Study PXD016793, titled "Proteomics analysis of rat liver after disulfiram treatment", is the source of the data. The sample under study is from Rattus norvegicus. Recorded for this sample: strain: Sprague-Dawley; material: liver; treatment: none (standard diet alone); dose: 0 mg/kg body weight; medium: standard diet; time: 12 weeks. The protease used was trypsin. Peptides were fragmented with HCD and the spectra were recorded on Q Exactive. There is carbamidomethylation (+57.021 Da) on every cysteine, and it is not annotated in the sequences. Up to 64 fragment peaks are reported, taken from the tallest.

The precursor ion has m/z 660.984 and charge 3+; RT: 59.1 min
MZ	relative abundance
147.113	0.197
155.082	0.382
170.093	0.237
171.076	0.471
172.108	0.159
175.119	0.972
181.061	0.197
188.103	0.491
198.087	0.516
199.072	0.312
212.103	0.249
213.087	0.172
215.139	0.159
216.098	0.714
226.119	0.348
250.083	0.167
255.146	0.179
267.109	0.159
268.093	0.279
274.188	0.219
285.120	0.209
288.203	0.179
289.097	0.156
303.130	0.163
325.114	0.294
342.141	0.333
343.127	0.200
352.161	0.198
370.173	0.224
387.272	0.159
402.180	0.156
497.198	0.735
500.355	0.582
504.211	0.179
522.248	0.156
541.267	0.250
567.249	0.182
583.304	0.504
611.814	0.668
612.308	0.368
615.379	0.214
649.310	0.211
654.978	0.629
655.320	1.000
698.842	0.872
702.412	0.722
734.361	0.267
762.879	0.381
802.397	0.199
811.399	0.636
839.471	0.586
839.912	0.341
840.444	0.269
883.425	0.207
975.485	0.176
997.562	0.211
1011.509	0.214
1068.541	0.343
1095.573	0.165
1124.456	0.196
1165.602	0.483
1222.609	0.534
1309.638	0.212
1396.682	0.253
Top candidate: QSSGPGASSGPGGDHSDLIVR (0.99)
PTMs: none
Theoretical neutral mass: 1979.9297 Da
Explained intensity: 74%
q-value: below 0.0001
Matched peaks:
| m/z | ion |
|---|---|
| 155.082 | internal-GP |
| 175.119 | y1 |
| 188.103 | a2 |
| 198.087 | b2-H2O |
| 199.072 | b2-NH3 |
| 212.103 | internal-GPG |
| 216.098 | b2 |
| 226.119 | internal-PGA |
| 274.188 | y2 |
| 285.120 | b3-H2O |
| 303.130 | b3 |
| 342.141 | b4-H2O |
| 343.127 | b4-NH3 |
| 387.272 | y3 |
| 497.198 | b6-NH3 |
| 500.355 | y4 |
| 567.249 | b7-H2O |
| 583.304 | y11++ |
| 611.814 | y12++ |
| 615.379 | y5 |
| 654.978 | parent-H2O+++ |
| 655.320 | y13++ |
| 698.842 | y14++ |
| 702.412 | y6 |
| 734.361 | y15++ |
| 762.879 | y16++ |
| 802.397 | y17-H2O++ |
| 811.399 | y17++ |
| 839.471 | y7 |
| 839.912 | y18++ |
| 883.425 | y19++ |
| 1011.509 | y9 |
| 1068.541 | y10 |
| 1124.456 | b14-H2O |
| 1165.602 | y11 |
| 1222.609 | y12 |
| 1309.638 | y13 |
| 1396.682 | y14 |